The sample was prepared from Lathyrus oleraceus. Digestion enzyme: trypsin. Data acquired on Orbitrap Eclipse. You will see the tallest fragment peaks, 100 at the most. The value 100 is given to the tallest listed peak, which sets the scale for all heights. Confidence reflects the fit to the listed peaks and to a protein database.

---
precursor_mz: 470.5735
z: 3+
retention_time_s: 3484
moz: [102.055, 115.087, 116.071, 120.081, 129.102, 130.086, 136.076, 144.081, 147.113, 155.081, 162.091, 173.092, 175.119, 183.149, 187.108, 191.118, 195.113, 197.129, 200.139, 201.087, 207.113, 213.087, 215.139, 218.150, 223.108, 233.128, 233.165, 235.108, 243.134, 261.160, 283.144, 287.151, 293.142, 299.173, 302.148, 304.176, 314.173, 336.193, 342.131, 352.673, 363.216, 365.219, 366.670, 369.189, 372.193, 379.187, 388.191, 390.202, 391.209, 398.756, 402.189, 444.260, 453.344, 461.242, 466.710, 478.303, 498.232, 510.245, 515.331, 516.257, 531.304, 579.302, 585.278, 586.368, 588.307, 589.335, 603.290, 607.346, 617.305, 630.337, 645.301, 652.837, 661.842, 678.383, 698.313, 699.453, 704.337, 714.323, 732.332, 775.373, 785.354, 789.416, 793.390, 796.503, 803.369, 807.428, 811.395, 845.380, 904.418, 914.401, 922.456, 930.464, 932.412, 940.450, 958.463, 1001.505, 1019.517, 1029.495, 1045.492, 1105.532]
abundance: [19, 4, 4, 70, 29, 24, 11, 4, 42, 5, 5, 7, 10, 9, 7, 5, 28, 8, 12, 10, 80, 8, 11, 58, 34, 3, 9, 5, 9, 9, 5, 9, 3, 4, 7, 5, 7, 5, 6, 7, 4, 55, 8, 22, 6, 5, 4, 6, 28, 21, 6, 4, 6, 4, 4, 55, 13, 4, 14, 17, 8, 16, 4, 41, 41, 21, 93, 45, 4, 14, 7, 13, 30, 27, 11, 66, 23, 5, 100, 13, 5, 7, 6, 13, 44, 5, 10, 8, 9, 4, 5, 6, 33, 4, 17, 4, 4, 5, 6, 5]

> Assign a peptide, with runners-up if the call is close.
1. SFRPDEAELFAK: 99%

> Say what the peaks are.
b6 (732.332), b5 (603.290), a2 (207.113), immonium F (120.081), y2 (218.150), y4 (478.303), y3 (365.219), y5 (607.346), b7 (803.369), y1 (147.113), y10++ (588.307), b8 (932.412), y11++ (661.842), y1-H2O (129.102), b3 (391.209), y6 (678.383), y1-NH3 (130.086), a6 (704.337), int(RPD) (369.189), y5-H2O (589.335), immonium E (102.055), int(FRPD) (516.257), y10-H2O++ (579.302), a7 (775.373), y11-H2O++ (652.837), int(RPDE) (498.232), y2-H2O (200.139), int(EL-CO) (215.139), int(EA) (201.087), a8 (904.418), int(EL) (243.134), int(LF-CO) (233.165), int(LF) (261.160), b6++ (366.670), int(PD) (213.087), int(AEL) (314.173), int(EA-CO) (173.092), b5++ (302.148), y7-H2O (789.416), b7++ (402.189), int(PDE) (342.131), int(ELF-H2O) (372.193), b9 (1045.492), int(ELF) (390.202), b7-H2O (785.354), b6-H2O (714.323), y5++ (304.176), b2 (235.108), y7 (807.428), y8 (922.456), b8-H2O (914.401), y9-H2O (1001.505), int(AELF) (461.242), b5-H2O (585.278), b8++ (466.710), a3 (363.216), b5-H2O++ (293.142)

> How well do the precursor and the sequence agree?
Theoretical m/z 470.5735; mass error 0.0 ppm.

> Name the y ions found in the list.
y1, y2, y3, y4, y5, y6, y7, y8, y10 and y11.